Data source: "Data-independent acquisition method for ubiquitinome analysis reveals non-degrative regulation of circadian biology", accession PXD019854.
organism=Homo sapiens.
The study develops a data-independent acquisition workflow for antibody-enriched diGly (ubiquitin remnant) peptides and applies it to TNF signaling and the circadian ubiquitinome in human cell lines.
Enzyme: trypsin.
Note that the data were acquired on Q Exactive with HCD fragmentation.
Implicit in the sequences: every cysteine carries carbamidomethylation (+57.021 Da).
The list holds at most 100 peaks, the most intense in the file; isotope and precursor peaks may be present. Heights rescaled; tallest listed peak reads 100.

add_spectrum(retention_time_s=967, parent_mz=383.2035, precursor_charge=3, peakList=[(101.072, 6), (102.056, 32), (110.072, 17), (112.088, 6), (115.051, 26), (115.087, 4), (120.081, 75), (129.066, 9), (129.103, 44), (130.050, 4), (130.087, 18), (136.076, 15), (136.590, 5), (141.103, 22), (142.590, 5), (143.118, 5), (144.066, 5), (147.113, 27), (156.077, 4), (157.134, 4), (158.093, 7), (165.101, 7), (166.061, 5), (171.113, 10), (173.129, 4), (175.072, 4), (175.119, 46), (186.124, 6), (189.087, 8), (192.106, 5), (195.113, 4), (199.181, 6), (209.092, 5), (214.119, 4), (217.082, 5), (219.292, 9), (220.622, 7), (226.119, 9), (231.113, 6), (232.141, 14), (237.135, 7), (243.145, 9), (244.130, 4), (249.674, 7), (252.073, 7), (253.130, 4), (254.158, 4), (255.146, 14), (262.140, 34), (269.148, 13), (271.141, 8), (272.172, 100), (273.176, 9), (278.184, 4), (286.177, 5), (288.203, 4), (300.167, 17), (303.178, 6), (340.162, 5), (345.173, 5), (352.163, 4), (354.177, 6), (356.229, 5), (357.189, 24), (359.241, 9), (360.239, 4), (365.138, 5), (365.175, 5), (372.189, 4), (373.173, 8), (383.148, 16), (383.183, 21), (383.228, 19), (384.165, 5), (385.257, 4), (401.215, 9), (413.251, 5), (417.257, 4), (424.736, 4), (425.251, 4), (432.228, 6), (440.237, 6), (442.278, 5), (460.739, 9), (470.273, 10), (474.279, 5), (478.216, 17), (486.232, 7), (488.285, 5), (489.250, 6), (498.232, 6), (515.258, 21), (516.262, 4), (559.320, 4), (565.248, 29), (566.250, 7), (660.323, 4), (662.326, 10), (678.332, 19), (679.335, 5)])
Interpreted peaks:
y1+: 147.113
y2+: 262.140
y4+: 478.216
y5+: 565.248
y6+: 678.332
y7++: 460.739
y8++: 489.250
b2+: 171.113
b4+: 470.273
y1-H2O+: 129.103
y1-NH3+: 130.087
y2-H2O+: 244.130
y3-H2O+: 373.173
y6-H2O+: 660.323
a2+: 143.118
a4+: 442.278
E immonium: 102.056
y5+ iso1: 566.250
y6+ iso1: 679.335
Best match: LGGK[GG]LSSEDK
Match confidence: 0.99
Competing matches: none close
PTMs: a diglycine remnant of ubiquitin on K4
Elemental formula: C47H82N14O19
Calculated mass: 1146.5881 Da
Precursor error: +0.5 ppm
Intensity explained: 26%
Bond coverage: 7 of 9
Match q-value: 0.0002
Protein: Endoplasmic reticulum chaperone BiP (HSPA5, P11021)
Species: Homo sapiens
Observed mass: 1146.589 Da